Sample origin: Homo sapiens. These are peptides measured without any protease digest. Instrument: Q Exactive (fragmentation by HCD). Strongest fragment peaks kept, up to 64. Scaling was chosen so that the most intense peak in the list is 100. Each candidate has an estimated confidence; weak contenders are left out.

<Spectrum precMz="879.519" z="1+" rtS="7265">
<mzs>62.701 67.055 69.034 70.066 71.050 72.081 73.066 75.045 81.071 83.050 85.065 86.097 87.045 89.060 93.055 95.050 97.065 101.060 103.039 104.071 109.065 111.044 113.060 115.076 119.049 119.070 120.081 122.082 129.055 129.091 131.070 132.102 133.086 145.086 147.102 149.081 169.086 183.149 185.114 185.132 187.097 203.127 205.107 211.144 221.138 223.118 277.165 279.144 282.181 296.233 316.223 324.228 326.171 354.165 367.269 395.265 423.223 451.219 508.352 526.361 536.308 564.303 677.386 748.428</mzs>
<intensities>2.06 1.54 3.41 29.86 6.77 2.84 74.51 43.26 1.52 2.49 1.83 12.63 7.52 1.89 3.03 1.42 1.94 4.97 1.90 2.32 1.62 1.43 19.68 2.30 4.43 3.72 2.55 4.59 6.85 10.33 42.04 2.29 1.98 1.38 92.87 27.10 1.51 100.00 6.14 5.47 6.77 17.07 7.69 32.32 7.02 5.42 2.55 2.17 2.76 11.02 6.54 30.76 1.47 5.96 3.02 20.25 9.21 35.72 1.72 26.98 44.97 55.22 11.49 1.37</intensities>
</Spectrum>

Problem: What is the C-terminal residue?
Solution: L/I, leucine or isoleucine.

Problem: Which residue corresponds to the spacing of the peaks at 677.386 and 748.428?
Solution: It works out to 71.042, which fits alanine (A) (residue mass 71.037).

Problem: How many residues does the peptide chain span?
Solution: It contains 8 residues.

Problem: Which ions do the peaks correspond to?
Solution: y1 (132.102); y3 (316.223); y5 (526.361); b3 (354.165); b4 (451.219); b5 (564.303); b6 (677.386); b7 (748.428); a3 (326.171); a4 (423.223); a5 (536.308); int. IPI (324.228); int. PIIA (395.265); imm(P) (70.066); imm(L/I) (86.097)

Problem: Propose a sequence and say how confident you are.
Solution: [Gln->pyro-Glu]-QEIPIIAL
Probability: 99%
Other contenders: n/a

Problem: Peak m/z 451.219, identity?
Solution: The m/z 451.219 peak is b4, meaning the first 4 residues (QEIP), charge 1+.

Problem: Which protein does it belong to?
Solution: E3 ubiquitin-protein ligase HERC2 (HERC2, O95714), residues 4339 to 4346.

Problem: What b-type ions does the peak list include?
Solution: b3, b4, b5, b6 and b7.

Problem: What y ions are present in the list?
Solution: y1, y3 and y5.